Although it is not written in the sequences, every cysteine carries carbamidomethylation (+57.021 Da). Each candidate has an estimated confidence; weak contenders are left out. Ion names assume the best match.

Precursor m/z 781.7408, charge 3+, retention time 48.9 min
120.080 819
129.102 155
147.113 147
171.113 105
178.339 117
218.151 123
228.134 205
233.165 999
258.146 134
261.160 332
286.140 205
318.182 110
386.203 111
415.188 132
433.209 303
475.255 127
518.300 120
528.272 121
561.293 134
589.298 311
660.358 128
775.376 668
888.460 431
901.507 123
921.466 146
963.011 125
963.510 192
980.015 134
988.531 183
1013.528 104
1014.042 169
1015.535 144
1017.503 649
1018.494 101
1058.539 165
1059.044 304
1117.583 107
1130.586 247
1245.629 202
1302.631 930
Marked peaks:
147.113,y1
218.151,y2
561.293,y5
660.358,y6
901.507,y9
988.531,y10
1117.583,y11
1058.539,y20^2+
228.134,b3
386.203,b5
129.102,y1-H2O
921.466,y17-NH3^2+
1059.044,y20^2+ isotope
Rank 1: GAVSAVQQELDKESGALVDEVAK
Conf.: fairly high
Formula: C99H167N27O38; Calculated mass: 2342.1965 Da; Error: +1.7 ppm; Intensity explained: 20%; Bonds covered: 9 of 22; From protein: Methionine aminopeptidase 2 (Metap2, O08663); Taxon: Mus musculus; Neutral mass: 2342.201 Da; Order not fixed by the main ion series: G1-V3, S4-A5, V6-K12, G15-L17, D19-V21
Likely co-fragmented peptide: FLGDIEIWNQAEK [z=2] - b2 261.160, b3 318.182, b4 433.209, y4 475.255, y5 589.298, y6 775.376, y7 888.460, y8 1017.503, y9 1130.586, y11 1302.631

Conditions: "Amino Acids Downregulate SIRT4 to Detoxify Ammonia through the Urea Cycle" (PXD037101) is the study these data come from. Sample organism: Mus musculus. Sample details: material: liver; extract: carbamyl-lysine peptide immunoenrichment. Digestion of the proteins employed trypsin. Acquisition details: instrument Orbitrap Fusion Lumos, fragmentation HCD.